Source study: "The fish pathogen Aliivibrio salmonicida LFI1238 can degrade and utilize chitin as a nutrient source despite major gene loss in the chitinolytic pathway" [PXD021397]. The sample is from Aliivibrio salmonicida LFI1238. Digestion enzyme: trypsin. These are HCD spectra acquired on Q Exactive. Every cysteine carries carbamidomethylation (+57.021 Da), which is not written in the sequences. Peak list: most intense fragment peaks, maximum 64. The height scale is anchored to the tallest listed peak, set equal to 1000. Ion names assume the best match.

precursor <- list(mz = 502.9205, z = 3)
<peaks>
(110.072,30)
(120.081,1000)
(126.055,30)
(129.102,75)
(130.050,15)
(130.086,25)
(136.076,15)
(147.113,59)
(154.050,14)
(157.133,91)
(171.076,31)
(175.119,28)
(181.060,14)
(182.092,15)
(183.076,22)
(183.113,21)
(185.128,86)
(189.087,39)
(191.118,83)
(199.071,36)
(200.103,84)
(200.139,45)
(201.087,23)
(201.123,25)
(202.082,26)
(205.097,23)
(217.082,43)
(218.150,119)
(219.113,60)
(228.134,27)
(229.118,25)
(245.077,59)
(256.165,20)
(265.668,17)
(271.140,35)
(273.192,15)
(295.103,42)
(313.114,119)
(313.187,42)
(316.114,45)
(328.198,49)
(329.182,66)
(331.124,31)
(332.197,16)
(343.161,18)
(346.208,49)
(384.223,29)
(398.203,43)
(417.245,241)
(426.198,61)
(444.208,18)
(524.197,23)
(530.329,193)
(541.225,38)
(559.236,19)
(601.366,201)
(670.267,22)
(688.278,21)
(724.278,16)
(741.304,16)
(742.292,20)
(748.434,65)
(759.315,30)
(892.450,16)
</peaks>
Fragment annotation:
120.081 imm. F
129.102 y1-18
130.086 y1-17
147.113 y1
157.133 int AL-28
183.076 int EA-18
185.128 int AL
189.087 a2
191.118 int AF-28
199.071 b2-18
200.103 int AQ
200.139 y2-18
201.087 int EA
201.123 y2-17
202.082 int SN
217.082 b2
218.150 y2
219.113 int AF
228.134 int NL
229.118 int LD
245.077 int DE
256.165 int ALA
265.668 y5^2+
271.140 int AQA
313.114 b3-18
313.187 int LAQ
316.114 int DEA
328.198 y3-18
329.182 y3-17
331.124 b3
332.197 int FAL
343.161 int NLD
346.208 y3
384.223 int ALAQ
417.245 y4
426.198 b4-18
444.208 b4
530.329 y5
541.225 b5-18
559.236 b5
601.366 y6
670.267 b6-18
688.278 b6
741.304 b7-18
742.292 b7-17
748.434 y7
759.315 b7
Best hit: ESNLDEAFALAQAK
Estimated probability: 0.99
Alternative assignments: n/a
Formula: C65H103N17O24 | Precursor error: +2.3 ppm | From protein: Carbamoyl phosphate synthase small chain (carA, B6ENC9) | Measured neutral mass: 1505.740 Da | Order not shown by the fragments: E1-S2